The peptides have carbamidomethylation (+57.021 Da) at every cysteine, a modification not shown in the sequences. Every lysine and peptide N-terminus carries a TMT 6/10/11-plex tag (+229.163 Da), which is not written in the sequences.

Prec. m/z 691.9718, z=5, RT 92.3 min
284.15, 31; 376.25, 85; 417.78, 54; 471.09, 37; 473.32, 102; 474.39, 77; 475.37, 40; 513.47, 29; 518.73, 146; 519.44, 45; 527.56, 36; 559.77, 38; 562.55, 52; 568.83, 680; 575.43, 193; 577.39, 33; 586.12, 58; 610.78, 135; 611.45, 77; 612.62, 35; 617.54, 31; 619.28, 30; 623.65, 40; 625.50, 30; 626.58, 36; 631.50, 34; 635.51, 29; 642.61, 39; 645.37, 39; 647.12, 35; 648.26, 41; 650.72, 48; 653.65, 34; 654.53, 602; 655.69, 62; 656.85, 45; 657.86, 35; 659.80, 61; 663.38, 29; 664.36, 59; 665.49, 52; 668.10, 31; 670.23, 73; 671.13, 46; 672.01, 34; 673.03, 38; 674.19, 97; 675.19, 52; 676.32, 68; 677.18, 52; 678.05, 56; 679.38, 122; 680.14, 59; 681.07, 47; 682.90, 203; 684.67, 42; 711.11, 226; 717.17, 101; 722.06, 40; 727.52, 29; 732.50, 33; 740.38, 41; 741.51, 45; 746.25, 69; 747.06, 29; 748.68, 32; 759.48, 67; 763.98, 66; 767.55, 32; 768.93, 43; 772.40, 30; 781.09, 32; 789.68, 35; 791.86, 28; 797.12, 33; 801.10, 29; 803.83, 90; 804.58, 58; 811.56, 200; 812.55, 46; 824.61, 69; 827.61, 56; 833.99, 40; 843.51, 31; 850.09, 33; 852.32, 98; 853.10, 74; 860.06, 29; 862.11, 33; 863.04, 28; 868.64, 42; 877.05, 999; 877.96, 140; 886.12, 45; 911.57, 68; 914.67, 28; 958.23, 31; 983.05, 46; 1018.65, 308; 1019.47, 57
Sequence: VADALTNAVAHVDDMPN(deam)ALSALSDLHAHK
ID confidence: probable
Chemical formula: C144[13C]8H245N39[15N]2O48S
Monoisotopic mass: 3454.7920 Da
Precursor mass error: +8.8 ppm
Bond coverage: 9 of 28
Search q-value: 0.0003
Protein: Hemoglobin subunit alpha (HBA1, P69905)
Taxon: Homo sapiens
Residues whose order the peaks leave open: V1-D14, N17-A18, S23-H28
Peak identities: y1 376.25, y7 2+ 518.73, y14 3+ 568.83, y8 2+ 575.43, y9 2+ 610.78, y10 2+ 654.53, y11 2+ 711.11, y13 2+ 803.83, b14 2+ 811.56, y14 2+ 852.32, b15 2+ 877.05, b18 2+ 1018.65

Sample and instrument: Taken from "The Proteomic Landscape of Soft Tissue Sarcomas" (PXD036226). Sample source (organism): Homo sapiens. Sample conditions: material: formalin-fixed paraffin-embedded tumour tissue; clinical group: soft tissue sarcoma; mixed: 10 sarcoma patient samples plus pooled reference; fraction: high-pH fraction 05. Protein cleavage by trypsin. Mass spectrometer: Orbitrap Fusion Lumos. Fragmentation method: CID. Fragment m/z values are accurate only to about 0.5.